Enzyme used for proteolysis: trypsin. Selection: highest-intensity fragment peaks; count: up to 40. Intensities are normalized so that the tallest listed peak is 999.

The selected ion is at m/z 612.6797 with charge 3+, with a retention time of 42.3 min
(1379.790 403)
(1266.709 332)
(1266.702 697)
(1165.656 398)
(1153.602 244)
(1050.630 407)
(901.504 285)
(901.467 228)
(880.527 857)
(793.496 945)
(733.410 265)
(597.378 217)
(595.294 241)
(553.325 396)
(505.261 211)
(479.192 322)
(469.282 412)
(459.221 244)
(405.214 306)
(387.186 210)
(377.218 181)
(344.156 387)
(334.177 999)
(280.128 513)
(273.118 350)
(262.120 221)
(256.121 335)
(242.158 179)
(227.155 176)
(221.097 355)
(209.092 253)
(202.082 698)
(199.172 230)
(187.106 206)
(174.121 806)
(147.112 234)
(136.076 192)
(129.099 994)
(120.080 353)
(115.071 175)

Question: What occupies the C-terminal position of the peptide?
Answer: The residue is lysine (K).

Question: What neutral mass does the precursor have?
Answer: Applying (m/z − 1.00728) × 3 yields 1835.017 Da.

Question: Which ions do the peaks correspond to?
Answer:
147.112: y1 +K
174.121: y3^2 +VT
597.378: y5 +HI
793.496: y7 +PV
880.527: y8 +S
1050.630: y10 +GL
1165.656: y11 +D
1266.702: y12 +T
1379.790: y13 +I
202.082: b2 +NS
273.118: b3 +A
344.156: b4 +A
387.186: ITDG internal

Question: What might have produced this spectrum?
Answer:
1. NSAAIITDGLSPVHIVTK	99%

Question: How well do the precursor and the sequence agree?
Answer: The theoretical value, m/z 612.6790, yields a relative error of +1.1 ppm.